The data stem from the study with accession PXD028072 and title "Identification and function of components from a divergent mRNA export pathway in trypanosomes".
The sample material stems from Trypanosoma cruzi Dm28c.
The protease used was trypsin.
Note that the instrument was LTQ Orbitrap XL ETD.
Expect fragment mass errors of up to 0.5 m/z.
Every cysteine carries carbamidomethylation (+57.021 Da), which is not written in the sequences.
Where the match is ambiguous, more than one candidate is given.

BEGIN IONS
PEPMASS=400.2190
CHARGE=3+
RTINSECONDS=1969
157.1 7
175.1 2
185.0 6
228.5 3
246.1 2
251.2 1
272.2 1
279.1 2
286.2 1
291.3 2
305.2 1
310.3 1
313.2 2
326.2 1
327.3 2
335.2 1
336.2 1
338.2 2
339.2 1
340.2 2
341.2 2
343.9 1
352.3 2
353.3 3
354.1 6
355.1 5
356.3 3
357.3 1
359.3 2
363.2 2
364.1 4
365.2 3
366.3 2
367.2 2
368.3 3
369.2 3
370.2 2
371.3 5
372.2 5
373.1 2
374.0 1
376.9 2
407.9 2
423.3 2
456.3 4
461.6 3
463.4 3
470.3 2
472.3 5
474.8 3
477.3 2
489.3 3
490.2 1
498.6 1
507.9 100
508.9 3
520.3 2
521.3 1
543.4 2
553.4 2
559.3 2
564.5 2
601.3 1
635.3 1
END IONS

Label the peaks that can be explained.
359.3 = y3, 456.3 = y4, 407.9 = y7++, 507.9 = y9++, 185.0 = b2, 372.2 = b7++

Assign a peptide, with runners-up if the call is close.
AIAEDKDPLAR - 99%

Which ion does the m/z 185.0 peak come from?
At m/z 185.0: b2, corresponding to the first 2 residues (AI), charge 1+.

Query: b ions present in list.
b2 and b7.